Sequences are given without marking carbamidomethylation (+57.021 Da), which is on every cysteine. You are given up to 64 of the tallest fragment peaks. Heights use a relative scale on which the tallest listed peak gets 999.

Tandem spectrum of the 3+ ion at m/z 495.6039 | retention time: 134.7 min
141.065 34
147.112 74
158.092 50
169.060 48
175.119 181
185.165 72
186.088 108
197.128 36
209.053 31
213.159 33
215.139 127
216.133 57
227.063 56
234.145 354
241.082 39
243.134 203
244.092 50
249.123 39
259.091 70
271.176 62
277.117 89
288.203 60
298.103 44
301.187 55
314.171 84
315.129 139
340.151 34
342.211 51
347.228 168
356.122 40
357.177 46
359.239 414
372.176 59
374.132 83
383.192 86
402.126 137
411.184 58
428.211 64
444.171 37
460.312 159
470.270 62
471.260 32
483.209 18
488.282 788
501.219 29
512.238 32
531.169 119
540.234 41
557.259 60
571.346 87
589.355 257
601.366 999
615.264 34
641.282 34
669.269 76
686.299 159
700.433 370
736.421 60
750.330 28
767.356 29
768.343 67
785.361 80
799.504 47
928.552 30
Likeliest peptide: ANELEEVVLEAIR
Estimated confidence: 0.99
Modifications: none
Theoretical neutral mass: 1483.7882 Da
Backbone bonds with an ion: 11 of 12
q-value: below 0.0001
Taxon: Bdellovibrio bacteriovorus
Observed mass: 1483.790 Da
Explained peaks: y1 175.12 | y2 288.20 | y3 359.24 | y4 488.28 | y5 601.37 | y5^2 301.19 | y6 700.43 | y7 799.50 | y8 928.55 | b2 186.09 | b3 315.13 | b4 428.21 | b5 557.26 | b6 686.30 | b7 785.36 | y2-NH3 271.18 | y3-NH3 342.21 | y4-H2O 470.27 | y4-NH3 471.26 | b2-NH3 169.06 | b3-NH3 298.10 | b4-NH3 411.18 | b5-NH3 540.23 | b6-NH3 669.27 | b7-H2O 767.36 | b7-NH3 768.34 | a2 158.09 | VL-CO internal 185.17 | VL internal 213.16 | EL-CO internal 215.14 | EE-H2O internal 241.08 | EL internal 243.13 | NE internal 244.09 | EE internal 259.09 | LEA internal 314.17 | NEL internal 357.18 | ELE internal 372.18 | ELEE internal 501.22

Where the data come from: The sample: organism: Bdellovibrio bacteriovorus; material: cells; extract: whole cell extract; method: Q Exactive, HCD, 120 min gradient. The protease here was trypsin. The fragmentation method was HCD.